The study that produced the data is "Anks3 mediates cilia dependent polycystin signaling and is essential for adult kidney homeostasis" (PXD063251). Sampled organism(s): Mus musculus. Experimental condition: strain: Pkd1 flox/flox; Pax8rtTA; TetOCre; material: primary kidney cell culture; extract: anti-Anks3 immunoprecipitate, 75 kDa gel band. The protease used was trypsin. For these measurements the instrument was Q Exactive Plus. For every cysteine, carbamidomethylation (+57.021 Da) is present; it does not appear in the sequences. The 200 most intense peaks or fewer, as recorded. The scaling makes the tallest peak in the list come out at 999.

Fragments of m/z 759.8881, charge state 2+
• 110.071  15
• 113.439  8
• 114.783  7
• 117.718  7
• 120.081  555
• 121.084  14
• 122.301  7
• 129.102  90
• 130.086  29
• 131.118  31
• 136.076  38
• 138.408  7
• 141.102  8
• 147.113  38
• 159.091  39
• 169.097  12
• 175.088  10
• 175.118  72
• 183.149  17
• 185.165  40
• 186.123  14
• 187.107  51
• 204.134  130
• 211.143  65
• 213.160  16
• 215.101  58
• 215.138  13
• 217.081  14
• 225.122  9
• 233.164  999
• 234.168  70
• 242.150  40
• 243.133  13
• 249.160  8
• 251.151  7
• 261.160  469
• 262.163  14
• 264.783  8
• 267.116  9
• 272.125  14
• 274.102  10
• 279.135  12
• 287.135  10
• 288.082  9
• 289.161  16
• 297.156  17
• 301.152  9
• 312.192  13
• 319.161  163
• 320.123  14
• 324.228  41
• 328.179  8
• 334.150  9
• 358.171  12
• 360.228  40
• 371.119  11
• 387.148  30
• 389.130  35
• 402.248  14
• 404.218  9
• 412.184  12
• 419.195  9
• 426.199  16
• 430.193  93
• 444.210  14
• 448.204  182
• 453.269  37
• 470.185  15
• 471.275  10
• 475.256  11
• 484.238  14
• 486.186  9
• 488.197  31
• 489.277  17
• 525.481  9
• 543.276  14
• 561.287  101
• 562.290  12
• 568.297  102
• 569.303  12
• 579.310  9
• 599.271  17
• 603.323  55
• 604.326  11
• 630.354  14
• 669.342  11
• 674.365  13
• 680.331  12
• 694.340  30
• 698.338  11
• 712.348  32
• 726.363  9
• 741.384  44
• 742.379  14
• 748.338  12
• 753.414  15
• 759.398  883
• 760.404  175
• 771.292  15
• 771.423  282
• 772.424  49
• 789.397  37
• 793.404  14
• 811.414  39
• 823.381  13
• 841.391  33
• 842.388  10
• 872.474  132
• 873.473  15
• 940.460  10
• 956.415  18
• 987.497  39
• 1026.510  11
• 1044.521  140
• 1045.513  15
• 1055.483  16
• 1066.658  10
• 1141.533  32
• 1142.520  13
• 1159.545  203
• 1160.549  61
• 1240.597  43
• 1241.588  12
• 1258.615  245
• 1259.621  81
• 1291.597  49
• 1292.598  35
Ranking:
  FIVDGDTPLIEN[Deamidated]GK | 99%
PTMs: deamidation on N12 | Formula: C68H107N15O24 | Calculated mass: 1517.7613 Da | Precursor error: +0.2 ppm | Source protein: Unconventional myosin-Id (Myo1d, Q5SYD0) | Position in protein: 282-295 | Taxon: Mus musculus | Precursor neutral mass: 1517.762 Da
Fragment ions: 233.164 a2; 120.081 imm(F); 261.160 b2; 771.423 y7; 1258.615 y12; 1159.545 y11; 448.204 y4; 319.161 y3; 1044.521 y10; 872.474 y8; 204.134 y2; 568.297 int. PLIEN[Deamidated]; 561.287 y5; 430.193 y4-18; 129.102 y1-18; 1259.621 y12 isotope; 234.168 a2 isotope; 211.143 int. PL; 1160.549 y11 isotope; 215.101 int. VD; 187.107 y2-17; 772.424 y7 isotope; 1240.597 y12-18; 324.228 int. PLI; 185.165 int. IV-28; 360.228 b3; 987.497 y9; 147.113 y1; 453.269 int. PLIE; 389.130 int. DGDT; 1141.533 y11-18; 387.148 int. VDGD; 130.086 y1-17; 183.149 int. PL-28; 213.160 int. IV; 753.414 y7-18; 873.473 y8 isotope; 186.123 y2-18; 543.276 y5-18; 217.081 int. DT; 262.163 b2 isotope; 121.084 imm(F) isotope; 272.125 int. VDG; 243.133 int. IE; 674.365 y6; 1142.520 y11-17; 215.138 int. IE-28; 312.192 int. TPL; 569.303 int. PLIEN[Deamidated] isotope; 562.290 y5 isotope; 1026.510 y10-18; 475.256 b4; 274.102 int. GDT; 288.082 int. DGD; 225.122 int. IE-18; 301.152 y3-18